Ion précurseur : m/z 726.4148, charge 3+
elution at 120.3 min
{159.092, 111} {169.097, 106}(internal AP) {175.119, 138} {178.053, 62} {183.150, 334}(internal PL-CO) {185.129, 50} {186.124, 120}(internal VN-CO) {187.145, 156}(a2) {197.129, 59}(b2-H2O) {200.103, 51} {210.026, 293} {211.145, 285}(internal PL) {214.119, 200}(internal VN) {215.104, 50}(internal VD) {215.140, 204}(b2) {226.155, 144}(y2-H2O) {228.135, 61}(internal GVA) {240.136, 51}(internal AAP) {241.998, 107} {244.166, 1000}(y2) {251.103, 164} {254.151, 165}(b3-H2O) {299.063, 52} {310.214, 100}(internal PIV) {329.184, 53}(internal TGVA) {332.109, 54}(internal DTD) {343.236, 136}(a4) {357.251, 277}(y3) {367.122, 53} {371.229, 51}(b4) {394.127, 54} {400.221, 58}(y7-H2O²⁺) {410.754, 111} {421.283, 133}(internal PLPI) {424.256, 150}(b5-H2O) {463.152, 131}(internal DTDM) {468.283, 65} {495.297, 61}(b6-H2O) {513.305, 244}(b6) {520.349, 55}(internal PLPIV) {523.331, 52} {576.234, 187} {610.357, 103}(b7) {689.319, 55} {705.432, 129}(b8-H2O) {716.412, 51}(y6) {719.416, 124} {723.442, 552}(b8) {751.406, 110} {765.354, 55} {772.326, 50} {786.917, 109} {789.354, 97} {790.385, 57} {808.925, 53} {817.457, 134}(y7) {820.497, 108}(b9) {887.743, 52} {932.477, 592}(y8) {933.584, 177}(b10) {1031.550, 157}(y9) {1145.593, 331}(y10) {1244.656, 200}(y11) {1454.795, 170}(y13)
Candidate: LTGVAAPLPIVNVDTDMIIPK
Probability: 0.99
Modifications: none | Error: +2.2 ppm | Bonds covered: 14 of 20 | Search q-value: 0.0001 | Residues the ladder does not order: L1-T2, G3-V4, D16-I18, P20-K21

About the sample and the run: Digestion was done with trypsin. Spectra from Q Exactive.